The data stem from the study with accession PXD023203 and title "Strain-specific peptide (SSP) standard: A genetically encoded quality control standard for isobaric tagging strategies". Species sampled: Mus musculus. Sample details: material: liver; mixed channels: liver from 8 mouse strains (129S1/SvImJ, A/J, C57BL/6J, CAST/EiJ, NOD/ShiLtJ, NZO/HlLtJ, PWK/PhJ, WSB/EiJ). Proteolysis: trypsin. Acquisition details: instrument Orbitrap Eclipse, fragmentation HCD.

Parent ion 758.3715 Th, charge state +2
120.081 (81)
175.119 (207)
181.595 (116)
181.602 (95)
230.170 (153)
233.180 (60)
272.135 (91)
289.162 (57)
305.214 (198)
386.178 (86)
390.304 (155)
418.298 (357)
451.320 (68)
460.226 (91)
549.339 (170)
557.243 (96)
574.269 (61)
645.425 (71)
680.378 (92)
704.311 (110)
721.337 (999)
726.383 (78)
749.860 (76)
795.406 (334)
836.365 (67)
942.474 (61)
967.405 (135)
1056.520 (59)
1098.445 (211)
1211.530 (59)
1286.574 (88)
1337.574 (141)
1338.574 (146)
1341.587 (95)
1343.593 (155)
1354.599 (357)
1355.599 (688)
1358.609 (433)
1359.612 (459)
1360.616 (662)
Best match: [+304.2071]-LMMDFNGNNR (confident)
Bonds covered: 8 of 9; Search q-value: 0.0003; Protein's organism: Mus musculus; Precursor neutral mass: 1514.728 Da; Order not shown by the fragments: G7-N8
Fragment matches: 175.119 = y1; 289.162 = y2; 460.226 = y4; 574.269 = y5; 721.337 = y6; 836.365 = y7; 967.405 = y8; 1098.445 = y9; 418.298 = b1; 549.339 = b2; 680.378 = b3; 795.406 = b4; 942.474 = b5; 1056.520 = b6; 272.135 = y2-NH3; 386.178 = y3-NH3; 557.243 = y5-NH3; 704.311 = y6-NH3; 390.304 = a1; 749.860 = prec-NH3++; 120.081 = immonium F; 305.214 = intact tag